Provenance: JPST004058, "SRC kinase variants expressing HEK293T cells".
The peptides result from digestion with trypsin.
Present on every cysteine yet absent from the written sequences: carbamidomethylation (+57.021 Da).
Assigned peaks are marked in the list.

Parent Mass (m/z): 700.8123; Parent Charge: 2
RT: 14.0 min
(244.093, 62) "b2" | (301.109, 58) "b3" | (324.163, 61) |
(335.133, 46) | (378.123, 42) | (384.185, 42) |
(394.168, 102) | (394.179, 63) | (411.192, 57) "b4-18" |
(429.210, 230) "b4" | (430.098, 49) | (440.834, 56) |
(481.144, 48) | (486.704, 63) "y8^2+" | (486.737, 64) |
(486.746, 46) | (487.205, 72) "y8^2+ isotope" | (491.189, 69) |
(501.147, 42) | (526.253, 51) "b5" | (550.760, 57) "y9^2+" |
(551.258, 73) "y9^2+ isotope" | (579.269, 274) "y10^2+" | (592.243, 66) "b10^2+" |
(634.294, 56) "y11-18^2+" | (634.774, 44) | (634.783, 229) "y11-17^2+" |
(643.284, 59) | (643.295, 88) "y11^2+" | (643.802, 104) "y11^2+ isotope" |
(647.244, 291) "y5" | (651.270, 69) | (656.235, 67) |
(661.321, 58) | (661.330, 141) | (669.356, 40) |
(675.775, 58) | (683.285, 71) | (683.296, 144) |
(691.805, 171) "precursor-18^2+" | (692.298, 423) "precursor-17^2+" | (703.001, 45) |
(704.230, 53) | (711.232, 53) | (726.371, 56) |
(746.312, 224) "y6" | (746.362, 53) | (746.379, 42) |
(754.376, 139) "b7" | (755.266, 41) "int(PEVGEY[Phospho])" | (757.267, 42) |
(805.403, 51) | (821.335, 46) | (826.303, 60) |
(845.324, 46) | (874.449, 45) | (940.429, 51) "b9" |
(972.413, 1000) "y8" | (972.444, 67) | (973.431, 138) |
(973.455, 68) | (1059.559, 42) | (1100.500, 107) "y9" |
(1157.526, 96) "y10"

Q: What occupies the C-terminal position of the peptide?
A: Lysine, symbol K.

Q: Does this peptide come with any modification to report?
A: Yes, record phosphorylation on Y10.

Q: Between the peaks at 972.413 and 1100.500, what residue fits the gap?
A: The residue matching the gap of 128.087 is lysine (K), residue mass 128.095.

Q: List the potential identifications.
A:
#1 DQGKPEVGEY[Phospho]AK | 99%

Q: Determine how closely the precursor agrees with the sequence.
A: A theoretical m/z of 700.8083 puts the error at +5.7 ppm.